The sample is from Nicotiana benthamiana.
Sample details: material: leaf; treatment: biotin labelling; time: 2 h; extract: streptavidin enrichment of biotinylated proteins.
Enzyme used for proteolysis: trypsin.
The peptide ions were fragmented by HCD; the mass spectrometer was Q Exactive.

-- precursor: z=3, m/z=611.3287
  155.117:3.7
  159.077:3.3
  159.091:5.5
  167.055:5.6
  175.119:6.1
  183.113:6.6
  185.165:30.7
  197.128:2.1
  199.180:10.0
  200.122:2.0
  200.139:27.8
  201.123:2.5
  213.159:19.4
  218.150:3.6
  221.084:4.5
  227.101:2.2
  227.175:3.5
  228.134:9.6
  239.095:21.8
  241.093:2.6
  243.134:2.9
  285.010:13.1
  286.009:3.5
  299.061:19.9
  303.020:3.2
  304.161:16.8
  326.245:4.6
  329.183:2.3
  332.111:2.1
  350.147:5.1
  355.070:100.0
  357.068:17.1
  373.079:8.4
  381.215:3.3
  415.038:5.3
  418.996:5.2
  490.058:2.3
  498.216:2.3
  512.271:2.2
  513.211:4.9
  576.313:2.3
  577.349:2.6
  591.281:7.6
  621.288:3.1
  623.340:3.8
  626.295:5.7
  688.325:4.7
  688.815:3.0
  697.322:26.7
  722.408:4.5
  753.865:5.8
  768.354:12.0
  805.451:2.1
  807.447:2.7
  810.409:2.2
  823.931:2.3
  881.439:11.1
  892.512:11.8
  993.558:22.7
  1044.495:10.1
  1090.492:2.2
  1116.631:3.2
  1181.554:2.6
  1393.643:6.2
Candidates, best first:
  LVIIPDHYIFTTDER | 90%
Modified residues: none; Molecular formula: C85H130N20O25; Backbone bonds with an ion: 10 of 14; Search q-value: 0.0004; Order not fixed by the main ion series: L1-V2, P5-D6, T11-D13
Assignments:
  155.117:3.7 n/a
  159.077:3.3 n/a
  159.091:5.5 n/a
  167.055:5.6 n/a
  175.119:6.1 y1
  183.113:6.6 n/a
  185.165:30.7 a2
  197.128:2.1 n/a
  199.180:10.0 n/a
  200.122:2.0 n/a
  200.139:27.8 n/a
  201.123:2.5 n/a
  213.159:19.4 b2
  218.150:3.6 n/a
  221.084:4.5 n/a
  227.101:2.2 n/a
  227.175:3.5 n/a
  228.134:9.6 n/a
  239.095:21.8 n/a
  241.093:2.6 n/a
  243.134:2.9 n/a
  285.010:13.1 n/a
  286.009:3.5 n/a
  299.061:19.9 n/a
  303.020:3.2 n/a
  304.161:16.8 y2
  326.245:4.6 b3
  329.183:2.3 n/a
  332.111:2.1 n/a
  350.147:5.1 int PDH
  355.070:100.0 n/a
  357.068:17.1 n/a
  373.079:8.4 n/a
  381.215:3.3 n/a
  415.038:5.3 n/a
  418.996:5.2 n/a
  490.058:2.3 n/a
  498.216:2.3 n/a
  512.271:2.2 n/a
  513.211:4.9 int PDHY
  576.313:2.3 n/a
  577.349:2.6 n/a
  591.281:7.6 y9++
  621.288:3.1 y5
  623.340:3.8 n/a
  626.295:5.7 int PDHYI
  688.325:4.7 y11-H2O++
  688.815:3.0 y11-NH3++
  697.322:26.7 y11++
  722.408:4.5 n/a
  753.865:5.8 y12++
  768.354:12.0 y6
  805.451:2.1 n/a
  807.447:2.7 n/a
  810.409:2.2 y13++
  823.931:2.3 n/a
  881.439:11.1 y7
  892.512:11.8 n/a
  993.558:22.7 n/a
  1044.495:10.1 y8
  1090.492:2.2 n/a
  1116.631:3.2 n/a
  1181.554:2.6 y9
  1393.643:6.2 y11